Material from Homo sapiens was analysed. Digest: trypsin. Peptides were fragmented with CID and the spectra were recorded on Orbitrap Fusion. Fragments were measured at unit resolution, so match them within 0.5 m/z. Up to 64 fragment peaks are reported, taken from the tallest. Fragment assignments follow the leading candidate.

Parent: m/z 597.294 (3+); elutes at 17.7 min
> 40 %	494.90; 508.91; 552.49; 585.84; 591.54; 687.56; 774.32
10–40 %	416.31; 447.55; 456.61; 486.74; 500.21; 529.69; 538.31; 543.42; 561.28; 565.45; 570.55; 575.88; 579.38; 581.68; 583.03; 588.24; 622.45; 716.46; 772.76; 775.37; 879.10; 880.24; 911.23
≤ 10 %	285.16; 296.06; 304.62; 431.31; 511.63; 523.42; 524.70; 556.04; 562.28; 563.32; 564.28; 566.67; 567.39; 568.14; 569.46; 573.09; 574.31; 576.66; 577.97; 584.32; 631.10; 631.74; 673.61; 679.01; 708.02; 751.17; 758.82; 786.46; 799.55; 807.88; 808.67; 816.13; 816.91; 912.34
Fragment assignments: y4 = 416.31 | b2 = 431.31 | y9^2 = 456.61 | b6^2 = 508.91 | b7-H2O^2 = 543.42 | b7^2 = 552.49 | parent-H2O^3 = 591.54 | b9-H2O^2 = 622.45 | b9^2 = 631.74 | y7 = 687.56 | b11^2 = 716.46 | b4 = 751.17 | b12^2 = 772.76 | y8 = 774.32 | y8 13C = 775.37
Ranked matches: {"(+229.16)-SNC(+57.02)C(+57.02)QHSSALGLAR": 0.99}
Formula: C68[13C]4H121N24[15N]O24S2 | Theoretical neutral mass: 1788.8562 Da | Explained intensity: 41% | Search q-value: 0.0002 | Protein: Colipase (CLPS, P04118) | Protein's organism: Homo sapiens | Measured neutral mass: 1788.860 Da